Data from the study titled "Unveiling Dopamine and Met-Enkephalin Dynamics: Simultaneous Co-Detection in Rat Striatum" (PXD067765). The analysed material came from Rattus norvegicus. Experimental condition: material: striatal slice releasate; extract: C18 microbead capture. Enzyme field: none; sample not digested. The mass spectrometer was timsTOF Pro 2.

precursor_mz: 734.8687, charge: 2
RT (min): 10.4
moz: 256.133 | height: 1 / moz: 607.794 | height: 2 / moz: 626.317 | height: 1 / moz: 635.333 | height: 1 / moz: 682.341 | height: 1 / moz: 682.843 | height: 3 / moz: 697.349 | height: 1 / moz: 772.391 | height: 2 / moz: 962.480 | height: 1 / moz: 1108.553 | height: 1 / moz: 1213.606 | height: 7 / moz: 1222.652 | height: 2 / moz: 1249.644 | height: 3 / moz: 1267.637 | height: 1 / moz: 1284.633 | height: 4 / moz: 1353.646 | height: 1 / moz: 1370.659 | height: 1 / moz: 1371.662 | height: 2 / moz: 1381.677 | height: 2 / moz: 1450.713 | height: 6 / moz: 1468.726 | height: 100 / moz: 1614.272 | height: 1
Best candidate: PSAPESKHKSSLNS (confidence 99%)
Matched intensity: 87%; Cleavages seen: 8 of 13; Residues whose order the peaks leave open: P4-K7, S10-L12
Peak annotations:
m/z 1468.726: precursor
m/z 1213.606: y11
m/z 1284.633: y12
m/z 1249.644: b12
m/z 772.391: y7
m/z 1371.662: y13
m/z 962.480: b9
m/z 697.349: b7
m/z 1353.646: y13-H2O
m/z 635.333: y6
m/z 256.133: b3
m/z 682.341: b13²⁺
m/z 1267.637: y12-NH3